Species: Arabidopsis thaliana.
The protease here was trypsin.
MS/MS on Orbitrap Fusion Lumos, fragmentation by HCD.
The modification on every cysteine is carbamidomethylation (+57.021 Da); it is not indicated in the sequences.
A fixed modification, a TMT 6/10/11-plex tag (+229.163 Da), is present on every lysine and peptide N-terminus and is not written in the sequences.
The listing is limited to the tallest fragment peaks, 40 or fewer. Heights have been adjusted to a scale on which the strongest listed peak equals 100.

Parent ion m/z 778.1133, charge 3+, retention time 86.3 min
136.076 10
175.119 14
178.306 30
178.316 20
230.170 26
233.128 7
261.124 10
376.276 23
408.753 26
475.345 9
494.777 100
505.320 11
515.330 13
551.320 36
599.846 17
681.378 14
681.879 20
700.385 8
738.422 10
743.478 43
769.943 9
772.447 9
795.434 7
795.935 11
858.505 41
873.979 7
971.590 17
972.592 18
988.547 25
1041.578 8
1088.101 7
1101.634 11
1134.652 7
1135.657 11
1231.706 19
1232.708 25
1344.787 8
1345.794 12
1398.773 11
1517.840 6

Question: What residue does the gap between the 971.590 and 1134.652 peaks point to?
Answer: Observed 163.062, residue mass 163.063, matched to tyrosine (Y).

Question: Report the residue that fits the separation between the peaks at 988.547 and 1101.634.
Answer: Between the peaks lies a gap of 113.087, matching leucine or isoleucine (L/I), for which the residue mass is 113.084.

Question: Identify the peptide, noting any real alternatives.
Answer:
1. KNDGDLPYLN(+0.98)GVILVSR	99%

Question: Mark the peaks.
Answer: immonium Y at 136.076, y1+ at 175.119, cleaved tag at 230.170, internal PY-CO at 233.128, internal PY at 261.124, b3++ at 408.753, b5++ at 494.777, b6++ at 551.320, b7++ at 599.846, b8++ at 681.378, b8++ 13C at 681.879, y7+ at 743.478, p-NH3+++ at 772.447, b10++ at 795.434, b10++ 13C at 795.935, y8+ at 858.505, y9+ at 971.590, y9+ 13C at 972.592, b5+ at 988.547, b6+ at 1101.634, y10+ at 1134.652, y11+ at 1231.706, y11+ 13C at 1232.708, y12+ at 1344.787, y12+ 13C at 1345.794

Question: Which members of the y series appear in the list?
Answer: y1, y7, y8, y9, y10, y11 and y12.

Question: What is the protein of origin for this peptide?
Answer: Histone-lysine N-methyltransferase, H3 lysine-9 specific SUVH3 (SUVH3, Q9C5P4), residues 450 to 466; it is shared, with other genes numbering 1.